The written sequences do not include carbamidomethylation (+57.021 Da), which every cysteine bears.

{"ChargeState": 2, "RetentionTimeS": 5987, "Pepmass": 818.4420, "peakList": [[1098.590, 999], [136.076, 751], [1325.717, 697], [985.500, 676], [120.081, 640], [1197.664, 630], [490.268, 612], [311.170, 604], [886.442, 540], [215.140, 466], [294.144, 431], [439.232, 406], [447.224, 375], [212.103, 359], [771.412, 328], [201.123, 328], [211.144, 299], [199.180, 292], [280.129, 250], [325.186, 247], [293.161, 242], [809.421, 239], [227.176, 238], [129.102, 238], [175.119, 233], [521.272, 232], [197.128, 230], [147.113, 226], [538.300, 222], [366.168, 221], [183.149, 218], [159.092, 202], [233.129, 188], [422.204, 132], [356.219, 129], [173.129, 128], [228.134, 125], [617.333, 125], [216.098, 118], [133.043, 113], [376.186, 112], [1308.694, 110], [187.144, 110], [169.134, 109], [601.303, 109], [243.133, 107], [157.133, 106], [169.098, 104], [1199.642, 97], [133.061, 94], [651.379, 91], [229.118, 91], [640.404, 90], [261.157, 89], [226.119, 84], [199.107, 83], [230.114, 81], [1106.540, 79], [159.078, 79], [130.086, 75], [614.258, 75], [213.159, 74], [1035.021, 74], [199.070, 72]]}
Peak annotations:
ion	m/z
y1+	175.119
y6+	601.303
y8+	771.412
y9+	886.442
y10+	985.500
y11+	1098.590
y12+	1197.664
y13+	1325.717
b2+	212.103
b3+	311.170
b4+	439.232
b5+	538.300
b6+	651.379
y13-NH3+	1308.694
b3-H2O+	293.161
b3-NH3+	294.144
b4-NH3+	422.204
b5-NH3+	521.272
internal PV-CO	169.134
internal PV	197.128
internal VL	213.159
internal VQ	228.134
internal PVQ	325.186
Peptide call: NPVQVLVDAVANSGPR
Reliability: very high
PTMs: none
Chemical formula: C70H118N22O23
Calculated mass: 1634.8740 Da
Protein match: Ribosomal protein S5 (GL50803_0012981, A8BZD3)
Protein positions: 93-108
Taxon: Giardia intestinalis
Neutral mass: 1634.869 Da
Order taken from the database: N1-P2, A9-V10, A11-P15

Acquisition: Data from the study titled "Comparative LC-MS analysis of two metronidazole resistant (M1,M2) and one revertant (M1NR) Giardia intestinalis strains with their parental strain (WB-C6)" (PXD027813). The sample was prepared from Giardia lamblia ATCC 50803. Sample conditions: material: trophozoite cells; medium: TYI-S-33; strain: WB-C6; genotype: parental, metronidazole sensitive. Enzyme used for proteolysis: trypsin. Spectra were recorded on Q Exactive Plus using HCD fragmentation.